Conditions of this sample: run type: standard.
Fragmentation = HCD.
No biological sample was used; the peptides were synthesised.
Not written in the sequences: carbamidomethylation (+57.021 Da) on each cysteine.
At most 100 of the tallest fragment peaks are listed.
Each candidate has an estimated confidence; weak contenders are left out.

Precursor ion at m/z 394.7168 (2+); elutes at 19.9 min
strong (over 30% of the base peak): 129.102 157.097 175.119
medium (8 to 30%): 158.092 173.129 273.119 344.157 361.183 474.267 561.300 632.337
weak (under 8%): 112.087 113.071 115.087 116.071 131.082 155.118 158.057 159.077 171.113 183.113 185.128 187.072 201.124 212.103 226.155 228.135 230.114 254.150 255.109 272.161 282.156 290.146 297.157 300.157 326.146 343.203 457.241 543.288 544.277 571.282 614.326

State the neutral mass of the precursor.
787.419 Da, from (m/z − 1.00728) × 2.

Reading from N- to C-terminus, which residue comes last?
R, arginine.

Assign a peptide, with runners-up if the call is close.
1) GVASIADR (99%)

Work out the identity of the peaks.
y1 175.119 | y2 290.146 | y3 361.183 | y4 474.267 | y5 561.300 | y6 632.337 | b2 157.097 | b3 228.135 | y1-NH3 158.092 | y2-NH3 273.119 | y3-NH3 344.157 | y4-NH3 457.241 | y5-H2O 543.288 | y5-NH3 544.277 | b4-H2O 297.157 | a2 129.102 | AS-CO internal 131.082 | AS internal 159.077 | VA internal 171.113 | SI-CO internal 173.129 | SI-H2O internal 183.113 | IA internal 185.128 | AD internal 187.072 | SI internal 201.124 | ASI-H2O internal 254.150 | ASI internal 272.161 | IAD internal 300.157 | immonium R-NH3 112.087

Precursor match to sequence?
The expected m/z is 394.7167, making the error +0.3 ppm.

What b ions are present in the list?
b2 and b3.

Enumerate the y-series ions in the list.
y1, y2, y3, y4, y5 and y6.